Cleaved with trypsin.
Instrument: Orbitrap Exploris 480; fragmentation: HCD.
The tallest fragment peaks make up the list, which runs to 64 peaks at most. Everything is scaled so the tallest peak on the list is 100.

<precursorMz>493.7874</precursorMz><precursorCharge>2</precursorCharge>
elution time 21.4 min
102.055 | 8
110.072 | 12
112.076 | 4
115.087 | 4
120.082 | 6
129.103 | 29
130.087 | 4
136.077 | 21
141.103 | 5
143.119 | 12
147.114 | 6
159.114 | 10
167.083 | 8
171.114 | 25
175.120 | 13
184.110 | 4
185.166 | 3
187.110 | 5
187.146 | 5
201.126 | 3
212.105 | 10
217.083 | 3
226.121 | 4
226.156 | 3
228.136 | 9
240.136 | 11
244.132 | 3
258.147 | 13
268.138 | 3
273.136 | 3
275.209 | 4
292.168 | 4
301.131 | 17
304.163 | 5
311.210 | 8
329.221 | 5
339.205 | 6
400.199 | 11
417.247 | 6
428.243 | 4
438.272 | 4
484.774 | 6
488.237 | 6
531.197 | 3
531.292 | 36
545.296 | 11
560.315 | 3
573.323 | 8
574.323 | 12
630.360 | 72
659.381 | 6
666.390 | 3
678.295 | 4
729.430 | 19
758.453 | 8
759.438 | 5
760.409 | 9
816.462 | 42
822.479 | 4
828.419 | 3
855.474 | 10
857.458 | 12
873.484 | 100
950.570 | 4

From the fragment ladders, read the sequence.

The 2+ precursor ion, m/z 493.7874, has neutral mass 985.560 Da.

Take water plus a proton (19.018) as the start and read the y series from the C-terminus:
y1 175.120: +156.102 = R
y2 304.163: +129.043 = E
y3 417.247: +113.084 = L/I
y4 531.292: +114.045 = N
y5 630.360: +99.068 = V
y6 729.430: +99.070 = V
y7 816.462: +87.032 = S
y8 873.484: +57.022 = G
Remaining mass between the last y ion and MH+: 113.08 = L/I

Reading from the N-terminal end, the b series starts at a proton (1.007):
b2 171.114: +170.107 = a gap (could be A + V, or G + L/I, in either order)
b3 258.147: +87.033 = S

The matched peptide is IGSVVNLER, calculated mass 985.556 Da. The masses do not tell L from I, so that choice is not read from the ladders.

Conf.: 99%
Fragment assignments: 873.484 = y(8) | 630.360 = y(5) | 816.462 = y(7) | 531.292 = y(4) | 171.114 = b(2) | 729.430 = y(6) | 258.147 = b(3) | 175.120 = y(1) | 143.119 = a(2) | 240.136 = b(3)-H2O | 159.114 = int SV-CO | 855.474 = y(8)-H2O | 228.136 = int NL | 102.055 = imm(E) | 417.247 = y(3) | 339.205 = b(4)-H2O | 187.110 = int SV | 304.163 = y(2) | 226.121 = int GSV-H2O | 438.272 = b(5)-H2O | 428.243 = y(8)-H2O++ | 244.132 = int GSV | 666.390 = b(7)-NH3